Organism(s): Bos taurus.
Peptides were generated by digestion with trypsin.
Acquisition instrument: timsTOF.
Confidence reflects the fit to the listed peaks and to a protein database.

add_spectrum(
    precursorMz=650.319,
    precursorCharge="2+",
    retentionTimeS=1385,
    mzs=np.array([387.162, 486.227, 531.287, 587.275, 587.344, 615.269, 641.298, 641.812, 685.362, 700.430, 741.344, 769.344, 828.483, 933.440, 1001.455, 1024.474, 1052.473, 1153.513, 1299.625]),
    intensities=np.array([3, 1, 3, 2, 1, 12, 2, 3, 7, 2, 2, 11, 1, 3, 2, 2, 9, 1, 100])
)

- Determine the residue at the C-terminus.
  K, that is, lysine.

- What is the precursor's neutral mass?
  Applying (m/z − 1.00728) × 2 yields 1298.623 Da.

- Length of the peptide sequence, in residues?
  Residue count: 11.

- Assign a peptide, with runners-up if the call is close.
  RDDVEPGPWTK
Match confidence: 99%

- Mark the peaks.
    531.287 y4
  685.362 y6
  387.162 b3
  486.227 b4
  615.269 b5
  769.344 b7
  1052.473 b9
  1153.513 b10
  587.275 a5
  741.344 a7
  1024.474 a9
  641.812 prec-NH3²⁺
  1299.625 prec

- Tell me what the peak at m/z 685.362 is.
  The peak at m/z 685.362 belongs to y6, i.e. the last 6 residues (PGPWTK), charge 1+.

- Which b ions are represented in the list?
  b3, b4, b5, b7, b9 and b10.

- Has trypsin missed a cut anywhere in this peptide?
  Total missed: 1 (after R1).

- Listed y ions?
  y4 and y6.